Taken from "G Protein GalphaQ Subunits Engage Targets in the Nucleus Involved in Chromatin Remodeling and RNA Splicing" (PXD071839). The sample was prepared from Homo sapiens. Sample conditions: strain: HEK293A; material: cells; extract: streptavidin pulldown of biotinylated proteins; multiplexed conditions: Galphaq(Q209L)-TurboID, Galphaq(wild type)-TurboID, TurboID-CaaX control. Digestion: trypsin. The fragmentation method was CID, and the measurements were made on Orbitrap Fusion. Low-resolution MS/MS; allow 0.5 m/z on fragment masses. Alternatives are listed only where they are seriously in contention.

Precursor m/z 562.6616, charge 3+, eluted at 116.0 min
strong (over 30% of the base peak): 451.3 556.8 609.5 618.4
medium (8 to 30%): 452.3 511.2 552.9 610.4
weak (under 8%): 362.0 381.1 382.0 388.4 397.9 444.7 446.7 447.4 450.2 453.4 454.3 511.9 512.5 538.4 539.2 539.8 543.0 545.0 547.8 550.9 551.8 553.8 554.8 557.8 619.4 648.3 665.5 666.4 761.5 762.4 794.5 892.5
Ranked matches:
1. (tmtpro)-TNQLMETLK(tmtpro) 99%
Mods: a TMTpro tag on the N-terminus and a TMTpro tag on K9
Formula: C61[13C]14H130N14[15N]4O22S
Precursor mass error: -2.9 ppm
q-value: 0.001
Neutral mass: 1684.963 Da
Residues the ladder does not order: T1-L4, T7-L8
Peak assignments:
446.7	b5^2
451.3	y1
452.3	y1 13C
552.9	b7-H2O^2
556.8	precursor-H2O^3
609.5	b8-H2O^2
618.4	b8^2
665.5	y3
666.4	y3 13C
761.5	b4
762.4	b4 13C
892.5	b5